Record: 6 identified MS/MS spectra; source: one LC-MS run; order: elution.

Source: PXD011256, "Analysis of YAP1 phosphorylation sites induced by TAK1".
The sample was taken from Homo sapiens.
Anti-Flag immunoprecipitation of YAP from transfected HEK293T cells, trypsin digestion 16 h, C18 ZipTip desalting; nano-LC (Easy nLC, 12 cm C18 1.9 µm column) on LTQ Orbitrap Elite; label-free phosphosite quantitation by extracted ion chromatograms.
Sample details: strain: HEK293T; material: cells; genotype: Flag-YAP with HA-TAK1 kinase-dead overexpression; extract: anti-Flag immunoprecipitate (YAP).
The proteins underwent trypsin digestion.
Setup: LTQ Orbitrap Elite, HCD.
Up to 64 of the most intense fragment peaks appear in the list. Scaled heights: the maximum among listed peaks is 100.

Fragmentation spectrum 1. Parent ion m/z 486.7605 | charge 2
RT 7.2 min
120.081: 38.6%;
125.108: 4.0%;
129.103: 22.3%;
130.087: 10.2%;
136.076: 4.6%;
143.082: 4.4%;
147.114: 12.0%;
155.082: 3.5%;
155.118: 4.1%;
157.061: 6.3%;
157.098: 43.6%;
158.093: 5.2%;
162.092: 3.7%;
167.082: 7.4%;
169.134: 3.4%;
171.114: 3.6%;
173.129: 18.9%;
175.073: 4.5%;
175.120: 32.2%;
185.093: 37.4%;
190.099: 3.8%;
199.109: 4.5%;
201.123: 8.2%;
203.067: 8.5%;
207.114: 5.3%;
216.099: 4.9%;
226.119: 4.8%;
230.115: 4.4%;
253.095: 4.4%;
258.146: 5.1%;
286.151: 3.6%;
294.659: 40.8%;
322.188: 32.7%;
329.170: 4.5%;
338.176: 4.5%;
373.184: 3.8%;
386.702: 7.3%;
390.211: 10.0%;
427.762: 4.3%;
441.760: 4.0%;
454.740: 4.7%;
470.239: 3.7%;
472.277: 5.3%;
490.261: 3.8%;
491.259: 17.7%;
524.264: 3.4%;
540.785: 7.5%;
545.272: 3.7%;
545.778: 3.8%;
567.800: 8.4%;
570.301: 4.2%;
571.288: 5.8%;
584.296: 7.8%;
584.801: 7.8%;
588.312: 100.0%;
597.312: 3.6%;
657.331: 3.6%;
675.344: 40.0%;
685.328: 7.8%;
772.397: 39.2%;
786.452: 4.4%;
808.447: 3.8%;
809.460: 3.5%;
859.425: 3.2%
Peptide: LSPSPTSQR
Match probability: 99%
Modifications: none
Bond coverage: 7 of 8
Precursor neutral mass: 971.506 Da
Fragment ions: SP-CO internal 157.10, y(1)-NH3 158.09, SP-H2O internal 167.08, PT-CO internal 171.11, a(2) 173.13, y(1) 175.12, SP internal 185.09, PT internal 199.11, b(2) 201.12, SQ internal 216.10, y(2)-NH3 286.15, y(5)(2+) 294.66, y(6)-H2O(2+) 329.17, y(6)(2+) 338.18, y(3)-NH3 373.18, y(7)(2+) 386.70, y(3) 390.21, y(4) 491.26, y(5)-H2O 570.30, y(5)-NH3 571.29, y(5) 588.31, y(6)-H2O 657.33, y(6) 675.34, y(7) 772.40, y(8) 859.43

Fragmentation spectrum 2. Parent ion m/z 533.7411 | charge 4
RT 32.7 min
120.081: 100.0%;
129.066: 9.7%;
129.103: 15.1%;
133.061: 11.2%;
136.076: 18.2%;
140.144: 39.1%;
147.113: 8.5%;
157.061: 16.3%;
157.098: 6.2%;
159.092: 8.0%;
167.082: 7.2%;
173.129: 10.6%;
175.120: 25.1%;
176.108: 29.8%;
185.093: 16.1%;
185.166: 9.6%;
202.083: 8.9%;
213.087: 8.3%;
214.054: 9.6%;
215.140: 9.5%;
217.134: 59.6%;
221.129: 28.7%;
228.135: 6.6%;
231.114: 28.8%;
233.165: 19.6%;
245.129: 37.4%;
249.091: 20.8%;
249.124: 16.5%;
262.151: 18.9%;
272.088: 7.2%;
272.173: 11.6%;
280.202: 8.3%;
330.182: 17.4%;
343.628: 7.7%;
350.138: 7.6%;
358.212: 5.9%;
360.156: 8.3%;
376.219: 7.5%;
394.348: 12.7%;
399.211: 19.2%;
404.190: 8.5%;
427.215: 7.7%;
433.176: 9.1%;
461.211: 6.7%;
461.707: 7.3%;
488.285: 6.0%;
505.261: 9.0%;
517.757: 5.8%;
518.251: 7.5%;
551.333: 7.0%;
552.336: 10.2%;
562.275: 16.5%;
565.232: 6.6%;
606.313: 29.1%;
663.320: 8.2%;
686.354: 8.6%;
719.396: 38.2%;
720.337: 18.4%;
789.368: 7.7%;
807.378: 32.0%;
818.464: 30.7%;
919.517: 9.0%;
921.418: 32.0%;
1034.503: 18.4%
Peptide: TM(+15.99)TTNSSDPFLNSGTYHSR
Match probability: 99%
Modifications: oxidation on M2
Bond coverage: 12 of 18
Precursor neutral mass: 2130.935 Da
Fragment ions: imm(F) 120.08, imm(Y) 136.08, y(1) 175.12, b(2)-CH4SO 185.09, y(2)-NH3 245.13, b(2) 249.09, y(2) 262.15, b(3) 350.14, PFL internal 358.21, DPF internal 360.16, y(3) 399.21, y(7)(2+) 404.19, b(4)-H2O 433.18, y(8)(2+) 461.21, y(9)(2+) 517.76, y(4) 562.28, b(5) 565.23, y(5) 663.32, y(6) 720.34, y(7)-H2O 789.37, y(7) 807.38, y(8) 921.42, y(9) 1034.50

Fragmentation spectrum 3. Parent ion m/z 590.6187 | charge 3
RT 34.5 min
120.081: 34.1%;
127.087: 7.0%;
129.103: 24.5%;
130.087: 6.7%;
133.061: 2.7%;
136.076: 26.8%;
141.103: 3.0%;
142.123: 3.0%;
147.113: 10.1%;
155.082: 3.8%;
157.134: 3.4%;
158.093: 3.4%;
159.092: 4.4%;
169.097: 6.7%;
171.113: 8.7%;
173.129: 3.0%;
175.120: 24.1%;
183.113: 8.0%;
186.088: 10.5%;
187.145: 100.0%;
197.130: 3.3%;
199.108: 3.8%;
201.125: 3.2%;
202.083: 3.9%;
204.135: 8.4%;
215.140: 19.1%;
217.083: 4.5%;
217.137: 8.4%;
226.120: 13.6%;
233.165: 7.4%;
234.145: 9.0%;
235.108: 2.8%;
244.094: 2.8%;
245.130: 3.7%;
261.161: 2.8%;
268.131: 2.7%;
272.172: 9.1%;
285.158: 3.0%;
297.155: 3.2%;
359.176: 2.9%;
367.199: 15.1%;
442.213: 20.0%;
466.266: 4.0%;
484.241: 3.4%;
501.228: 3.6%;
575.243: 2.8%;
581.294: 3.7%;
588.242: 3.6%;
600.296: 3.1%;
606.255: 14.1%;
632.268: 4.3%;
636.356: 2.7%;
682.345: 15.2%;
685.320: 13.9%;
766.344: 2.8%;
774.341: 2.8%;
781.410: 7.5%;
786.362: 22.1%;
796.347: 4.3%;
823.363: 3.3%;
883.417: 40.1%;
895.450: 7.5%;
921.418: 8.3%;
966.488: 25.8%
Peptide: FSDQAGPAIPTSNSYSK
Match probability: 99%
Modifications: none
Bond coverage: 10 of 16
Precursor neutral mass: 1768.834 Da
Fragment ions: imm(F) 120.08, y(1)-H2O 129.10, y(1)-NH3 130.09, imm(Y) 136.08, y(1) 147.11, y(3)(2+) 199.11, AGP internal 226.12, y(2) 234.15, b(2) 235.11, AGPA internal 297.16, y(8)(2+) 442.21, y(4) 484.24, b(6)-H2O 588.24, b(6) 606.26, y(6) 685.32, b(8) 774.34, y(7) 786.36, y(8) 883.42

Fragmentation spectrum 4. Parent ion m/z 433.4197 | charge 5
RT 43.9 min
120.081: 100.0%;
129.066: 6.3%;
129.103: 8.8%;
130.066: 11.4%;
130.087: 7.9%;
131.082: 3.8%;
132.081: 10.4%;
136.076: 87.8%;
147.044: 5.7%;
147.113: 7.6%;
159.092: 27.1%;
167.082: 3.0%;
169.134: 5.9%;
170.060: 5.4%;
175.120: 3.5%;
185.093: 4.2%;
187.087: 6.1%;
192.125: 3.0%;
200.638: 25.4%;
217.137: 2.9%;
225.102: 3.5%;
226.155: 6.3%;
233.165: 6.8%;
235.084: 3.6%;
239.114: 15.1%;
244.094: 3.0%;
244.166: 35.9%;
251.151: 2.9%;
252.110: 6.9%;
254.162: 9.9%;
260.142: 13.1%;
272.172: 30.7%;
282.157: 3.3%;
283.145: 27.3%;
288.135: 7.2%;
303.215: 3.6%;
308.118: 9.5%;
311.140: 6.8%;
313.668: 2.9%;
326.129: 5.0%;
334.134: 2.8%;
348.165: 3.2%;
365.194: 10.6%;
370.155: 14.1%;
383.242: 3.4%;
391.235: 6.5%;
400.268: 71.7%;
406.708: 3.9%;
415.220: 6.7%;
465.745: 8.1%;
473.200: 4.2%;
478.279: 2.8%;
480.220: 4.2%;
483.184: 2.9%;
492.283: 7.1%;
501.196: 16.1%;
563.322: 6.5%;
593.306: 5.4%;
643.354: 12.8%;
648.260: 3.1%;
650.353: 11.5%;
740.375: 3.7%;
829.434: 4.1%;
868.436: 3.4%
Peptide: YFLNHIDQTTTWQDPRK
Match probability: 90%
Modifications: none
Bond coverage: 7 of 16
Precursor neutral mass: 2162.062 Da
Fragment ions: imm(F) 120.08, y(1)-H2O 129.10, y(1)-NH3 130.09, imm(Y) 136.08, y(1) 147.11, imm(W) 159.09, y(3)-NH3(2+) 192.13, y(3)(2+) 200.64, DQ internal 244.09, HI internal 251.15, NH internal 252.11, PR internal 254.16, TW-CO internal 260.14, a(2) 283.15, TW internal 288.14, y(2) 303.22, b(2) 311.14, y(5)-NH3(2+) 313.67, LNH internal 365.19, y(3)-NH3 383.24, y(3) 400.27, y(6)-NH3(2+) 406.71, y(6)(2+) 415.22, y(7)(2+) 465.75, LNHI internal 478.28, NHID internal 480.22, y(5) 643.35, y(6) 829.43
Probably co-isolated: HTMMFSATFPK [z=3] - b(2) 239.11, y(2) 244.17, b(3) 370.16, y(3) 391.24, y(4) 492.28, b(4) 501.20, y(5) 563.32, y(6) 650.35

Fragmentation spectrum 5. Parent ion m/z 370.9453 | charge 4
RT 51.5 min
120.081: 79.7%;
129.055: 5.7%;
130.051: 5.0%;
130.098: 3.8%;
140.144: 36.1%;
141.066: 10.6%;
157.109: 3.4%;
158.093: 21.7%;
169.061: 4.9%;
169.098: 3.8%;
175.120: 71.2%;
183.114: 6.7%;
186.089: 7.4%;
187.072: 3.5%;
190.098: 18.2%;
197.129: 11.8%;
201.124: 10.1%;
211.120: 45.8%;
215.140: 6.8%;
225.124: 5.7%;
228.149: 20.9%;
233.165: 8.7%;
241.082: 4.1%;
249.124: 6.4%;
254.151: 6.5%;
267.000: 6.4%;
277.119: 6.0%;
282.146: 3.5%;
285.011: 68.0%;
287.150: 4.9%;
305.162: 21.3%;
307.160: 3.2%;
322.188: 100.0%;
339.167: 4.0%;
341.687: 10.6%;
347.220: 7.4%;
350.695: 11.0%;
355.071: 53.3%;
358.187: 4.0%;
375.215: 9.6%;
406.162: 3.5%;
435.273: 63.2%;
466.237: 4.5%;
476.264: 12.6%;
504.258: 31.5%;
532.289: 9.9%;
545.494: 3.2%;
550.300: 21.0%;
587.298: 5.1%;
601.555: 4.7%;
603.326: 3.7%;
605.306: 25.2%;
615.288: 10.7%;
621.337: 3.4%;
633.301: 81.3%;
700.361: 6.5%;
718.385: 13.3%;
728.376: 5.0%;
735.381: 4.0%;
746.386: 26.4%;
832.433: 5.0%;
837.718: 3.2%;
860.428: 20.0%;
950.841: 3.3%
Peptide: ARFEELNADLFR
Match probability: 99%
Modifications: none
Bond coverage: 10 of 11
Precursor neutral mass: 1479.752 Da
Fragment ions: imm(F) 120.08, y(1)-H2O 157.11, y(1)-NH3 158.09, y(1) 175.12, NA internal 186.09, AD internal 187.07, b(2)-NH3 211.12, b(2) 228.15, FE-CO internal 249.12, FE internal 277.12, y(2)-NH3 305.16, y(2) 322.19, a(3) 347.22, b(3)-NH3 358.19, b(3) 375.22, FEE internal 406.16, y(3) 435.27, b(8)(2+) 466.24, a(4) 476.26, b(4) 504.26, y(4)-H2O 532.29, y(4) 550.30, y(5)-H2O 603.33, a(5) 605.31, b(5)-H2O 615.29, y(5) 621.34, b(5) 633.30, a(6) 718.39, b(6)-H2O 728.38, y(6) 735.38, b(6) 746.39, a(7) 832.43, b(7) 860.43

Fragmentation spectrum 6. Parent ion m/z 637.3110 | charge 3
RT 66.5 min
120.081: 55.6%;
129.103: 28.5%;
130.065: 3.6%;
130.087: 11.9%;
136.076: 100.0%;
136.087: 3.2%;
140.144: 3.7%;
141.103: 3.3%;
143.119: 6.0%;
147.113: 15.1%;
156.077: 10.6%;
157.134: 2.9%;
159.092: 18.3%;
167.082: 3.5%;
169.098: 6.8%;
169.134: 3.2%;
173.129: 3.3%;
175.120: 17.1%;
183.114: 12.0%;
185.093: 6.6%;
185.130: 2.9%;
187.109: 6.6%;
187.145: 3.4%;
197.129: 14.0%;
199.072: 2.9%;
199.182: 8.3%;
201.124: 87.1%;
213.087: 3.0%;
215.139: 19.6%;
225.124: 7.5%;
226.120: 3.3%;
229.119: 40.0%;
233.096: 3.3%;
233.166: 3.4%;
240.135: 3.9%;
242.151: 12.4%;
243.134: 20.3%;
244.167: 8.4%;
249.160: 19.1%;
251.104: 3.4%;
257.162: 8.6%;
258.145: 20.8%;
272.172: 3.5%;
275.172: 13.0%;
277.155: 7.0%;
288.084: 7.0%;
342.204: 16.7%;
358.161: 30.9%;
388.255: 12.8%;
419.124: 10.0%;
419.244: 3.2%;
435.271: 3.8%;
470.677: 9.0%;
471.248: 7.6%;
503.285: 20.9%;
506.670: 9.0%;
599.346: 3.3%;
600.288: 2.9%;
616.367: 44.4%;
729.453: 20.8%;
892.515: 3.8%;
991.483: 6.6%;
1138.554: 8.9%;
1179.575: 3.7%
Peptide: DLELEMGDDYILDLQK
Match probability: 99%
Modifications: none
Bond coverage: 11 of 15
Precursor neutral mass: 1908.911 Da
Fragment ions: y(1)-H2O 129.10, y(1)-NH3 130.09, imm(Y) 136.08, y(1) 147.11, a(2) 201.12, LE-CO internal 215.14, LE-H2O internal 225.12, b(2) 229.12, LQ internal 242.15, LE internal 243.13, YI-CO internal 249.16, y(2)-H2O 257.16, y(2)-NH3 258.15, y(2) 275.17, YI internal 277.16, GDD internal 288.08, ILD internal 342.20, b(3) 358.16, y(3) 388.26, MGDD internal 419.12, b(4) 471.25, y(4) 503.29, y(5)-NH3 599.35, b(5) 600.29, y(5) 616.37, y(6) 729.45, y(7) 892.52